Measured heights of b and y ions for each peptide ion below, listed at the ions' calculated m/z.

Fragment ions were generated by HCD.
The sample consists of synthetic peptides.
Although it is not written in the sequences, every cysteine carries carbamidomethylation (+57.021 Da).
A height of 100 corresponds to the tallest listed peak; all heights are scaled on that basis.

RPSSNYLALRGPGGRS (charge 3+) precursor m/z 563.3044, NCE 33
106.050 15 y1
237.127 6 y5²⁺
265.638 4 y6²⁺
343.688 3 y7²⁺
353.169 9 b6²⁺
376.194 5 y4
400.230 5 y8²⁺
409.711 9 b7²⁺
428.225 3 b4
445.230 10 b8²⁺
473.247 17 y5
492.291 3 y10²⁺
530.268 58 y6
542.268 33 b5
573.823 5 y11²⁺
579.823 31 b10²⁺
608.333 8 b11²⁺
630.844 4 y12²⁺
674.360 16 y13²⁺
685.370 5 b13²⁺
686.369 3 y7
705.331 42 b6
713.881 14 b14²⁺
717.876 21 y14²⁺
766.402 100 y15²⁺
818.416 12 b7
889.453 20 b8
1002.537 5 b9

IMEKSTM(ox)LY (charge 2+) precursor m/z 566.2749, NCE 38
182.081 100 y1
245.132 36 b2
295.165 27 y2
374.174 9 b3
442.201 7 y3
502.269 7 b4
543.248 4 y4
589.301 10 b5
630.280 2 y5
690.349 13 b6
758.375 12 y6
837.384 18 b7
887.418 16 y7
1018.458 13 y8

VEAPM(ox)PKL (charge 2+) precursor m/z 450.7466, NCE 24
132.102 1 y1
229.118 74 b2
260.197 1 y2
300.155 18 b3
301.173 5 y5²⁺
336.691 9 y6²⁺
357.250 10 y3
385.199 1 b7²⁺
397.208 1 b4
401.212 1 y7²⁺
504.285 2 y4
544.244 3 b5
601.338 43 y5
641.296 1 b6
672.375 100 y6
769.391 1 b7
801.417 31 y7

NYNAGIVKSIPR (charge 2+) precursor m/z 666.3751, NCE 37
175.119 15 y1
272.172 49 y2
278.114 69 b2
350.229 4 y6²⁺
385.256 14 y3
392.156 31 b3
406.771 1 y7²⁺
435.282 11 y8²⁺
463.194 7 b4
470.801 10 y9²⁺
472.288 53 y4
520.215 6 b5
527.822 8 y10²⁺
600.383 60 y5
609.354 5 y11²⁺
633.299 2 b6
699.451 89 y6
812.535 24 y7
869.557 100 y8
940.594 68 y9
947.495 1 b9
1054.637 81 y10
1217.700 1 y11

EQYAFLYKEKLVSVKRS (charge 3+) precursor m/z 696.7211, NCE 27
258.108 27 b2
288.677 4 y5²⁺
338.211 3 y6²⁺
390.246 4 y3
394.753 4 y7²⁺
421.172 5 b3
458.801 5 y8²⁺
489.314 6 y4
492.209 2 b4
523.322 3 y9²⁺
576.346 27 y5
586.785 10 b9²⁺
587.369 9 y10²⁺
668.901 30 y11²⁺
675.415 25 y6
707.374 6 b11²⁺
725.443 34 y12²⁺
788.499 18 y7
798.977 52 y13²⁺
834.496 54 y14²⁺
916.027 100 y15²⁺
1045.636 6 y9

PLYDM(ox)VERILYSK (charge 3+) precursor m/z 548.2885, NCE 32
147.113 19 y1
199.108 2 y3²⁺
211.144 36 b2
234.145 29 y2
374.207 4 b3
397.208 20 y3
454.764 2 y7²⁺
489.234 5 b4
504.298 1 y8²⁺
510.292 4 y4
510.745 11 b8²⁺
567.287 22 b9²⁺
577.816 17 y9²⁺
623.376 1 y5
623.829 8 b10²⁺
635.329 19 y10²⁺
705.360 2 b11²⁺
716.861 100 y11²⁺
773.403 57 y12²⁺
779.477 6 y6
908.520 5 y7
1007.588 5 y8
1269.651 3 y10

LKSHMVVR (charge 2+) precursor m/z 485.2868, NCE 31
175.119 32 y1
242.186 14 b2
274.187 2 y2
321.181 17 y5²⁺
329.218 6 b3
364.697 28 y6²⁺
373.256 8 y3
428.745 33 y7²⁺
466.277 3 b4
504.296 22 y4
641.355 22 y5
728.387 100 y6
795.455 6 b7
856.482 6 y7

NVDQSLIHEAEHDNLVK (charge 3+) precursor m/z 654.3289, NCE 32
147.113 13 y1
214.119 27 b2
246.181 7 y2
329.146 5 b3
359.265 2 y3
363.201 2 y6²⁺
473.308 12 y4
588.335 5 y5
596.291 24 y10²⁺
652.833 13 y11²⁺
709.375 10 y12²⁺
725.394 9 y6
744.839 5 b13²⁺
752.891 26 y13²⁺
816.921 14 y14²⁺
854.437 9 y7
874.434 100 y15²⁺
923.968 6 y16²⁺
925.474 16 y8
1036.506 2 b9
1054.516 18 y9
1191.575 30 y10
1304.659 7 y11

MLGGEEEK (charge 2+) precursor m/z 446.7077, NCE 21
147.113 1 y1
245.132 29 b2
276.155 2 y2
302.153 1 b3
324.645 1 y6²⁺
359.175 1 b4
381.187 4 y7²⁺
405.198 1 y3
488.217 1 b5
534.241 1 y4
591.262 3 y5
617.260 1 b6
648.284 100 y6
746.303 1 b7
761.368 26 y7